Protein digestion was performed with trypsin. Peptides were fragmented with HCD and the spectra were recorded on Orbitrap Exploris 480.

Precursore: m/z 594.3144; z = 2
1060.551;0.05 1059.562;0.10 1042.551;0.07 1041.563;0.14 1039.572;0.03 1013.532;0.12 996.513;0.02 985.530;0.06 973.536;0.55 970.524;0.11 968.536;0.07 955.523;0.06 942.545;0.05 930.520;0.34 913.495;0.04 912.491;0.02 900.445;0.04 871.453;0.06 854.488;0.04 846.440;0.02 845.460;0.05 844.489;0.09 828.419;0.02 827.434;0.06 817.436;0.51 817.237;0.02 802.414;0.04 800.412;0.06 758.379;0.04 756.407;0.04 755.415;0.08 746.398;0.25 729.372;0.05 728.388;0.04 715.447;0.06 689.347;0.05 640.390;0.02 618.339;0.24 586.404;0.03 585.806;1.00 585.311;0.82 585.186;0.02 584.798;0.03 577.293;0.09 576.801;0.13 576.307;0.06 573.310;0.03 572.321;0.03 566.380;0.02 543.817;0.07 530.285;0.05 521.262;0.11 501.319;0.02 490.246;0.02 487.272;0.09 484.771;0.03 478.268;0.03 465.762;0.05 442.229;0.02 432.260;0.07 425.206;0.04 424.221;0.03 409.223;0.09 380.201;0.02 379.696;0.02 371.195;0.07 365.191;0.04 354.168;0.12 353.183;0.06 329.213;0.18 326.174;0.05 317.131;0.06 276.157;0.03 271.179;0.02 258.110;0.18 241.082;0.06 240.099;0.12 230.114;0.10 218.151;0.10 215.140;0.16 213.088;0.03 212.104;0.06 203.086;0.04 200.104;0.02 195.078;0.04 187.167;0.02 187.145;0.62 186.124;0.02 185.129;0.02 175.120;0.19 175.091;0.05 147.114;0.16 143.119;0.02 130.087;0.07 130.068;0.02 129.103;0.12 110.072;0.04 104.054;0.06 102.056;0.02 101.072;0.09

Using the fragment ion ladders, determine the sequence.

The 2+ precursor ion, m/z 594.3144, has neutral mass 1186.614 Da.

Reading from the C-terminal end, the y series starts at water plus a proton (19.018):
y1 147.114: +128.096 = K
y2 276.157: +129.043 = E
y3 432.260: +156.103 = R
y4 618.339: +186.079 = W
y5 746.398: +128.059 = Q
y6 817.436: +71.038 = A
y7 930.520: +113.084 = L/I
y8 1059.562: +129.042 = E
From the last y ion to the whole peptide (MH+): 128.06 = Q

b-ion ladder, read starting at the N-terminus, from a single proton (1.007):
b2 258.110: +257.103 = maybe A + W, or E + Q; order not shown
b3 371.195: +113.085 = L/I
b4 442.229: +71.034 = A

Match = QEIAQWREK, mass (calc.) = 1186.609 Da. The ladders do not distinguish L from I.

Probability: 99%
Peak assignments: 147.114: y1, 276.157: y2, 432.260: y3, 618.339: y4, 746.398: y5, 817.436: y6, 409.223: y6++, 930.520: y7, 465.762: y7++, 1059.562: y8, 530.285: y8++, 258.110: b2, 371.195: b3, 442.229: b4, 521.262: b8++, 129.103: y1-H2O, 130.087: y1-NH3, 728.388: y5-H2O, 729.372: y5-NH3, 365.191: y5-NH3++, 800.412: y6-NH3, 913.495: y7-NH3, 1041.563: y8-H2O, 240.099: b2-H2O, 241.082: b2-NH3, 353.183: b3-H2O, 354.168: b3-NH3, 424.221: b4-H2O, 425.206: b4-NH3, 101.072: a1, 230.114: a2, 585.311: precursor-H2O++, 585.806: precursor-NH3++, 185.129: int IA, 200.104: int AQ, 102.056: imm. E
Further peaks fit a co-eluting peptide: TIEEERLVAK, 2+, precursor 594.34. Ions: 215.140: b2, 218.151: y2, 586.404: y5, 715.447: y6, 844.489: y7, 871.453: b7, 970.524: b8, 973.536: y8